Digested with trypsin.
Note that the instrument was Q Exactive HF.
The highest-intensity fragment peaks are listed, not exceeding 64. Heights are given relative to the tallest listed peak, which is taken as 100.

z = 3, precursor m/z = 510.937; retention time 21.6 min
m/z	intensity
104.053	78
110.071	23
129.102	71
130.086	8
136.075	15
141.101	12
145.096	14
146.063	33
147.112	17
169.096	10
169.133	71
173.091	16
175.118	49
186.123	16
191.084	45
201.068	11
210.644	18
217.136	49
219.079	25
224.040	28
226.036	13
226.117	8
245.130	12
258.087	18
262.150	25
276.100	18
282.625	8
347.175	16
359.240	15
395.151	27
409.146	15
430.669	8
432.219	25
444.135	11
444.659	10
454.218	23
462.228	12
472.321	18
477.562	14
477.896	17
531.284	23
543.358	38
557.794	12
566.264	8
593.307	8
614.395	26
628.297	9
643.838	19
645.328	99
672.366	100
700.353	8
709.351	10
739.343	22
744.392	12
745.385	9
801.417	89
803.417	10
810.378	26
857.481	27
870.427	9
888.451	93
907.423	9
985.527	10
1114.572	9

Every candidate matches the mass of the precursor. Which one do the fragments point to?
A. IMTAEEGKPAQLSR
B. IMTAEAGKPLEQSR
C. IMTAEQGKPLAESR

C. The matched b and y ions number 9 for A, 10 for B and 12 for C.

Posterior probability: 99%
Peak assignments: {"immonium M": 104.053, "y1": 175.118, "a2": 217.136, "b2": 245.130, "y2": 262.150, "y4": 462.228, "y10++": 557.794, "y11++": 593.307, "y12++": 643.838, "y6": 672.366, "y13-H2O++": 700.353, "y13++": 709.351, "y8": 857.481, "y9": 985.527, "y10": 1114.572}
Further peaks fit a co-eluting peptide: MSGVNVQER/2 at m/z 510.25, with b2 219.079, b3 276.100, y3 432.219, y4 531.284, y5 645.328, y6 744.392, y7 801.417, y8 888.451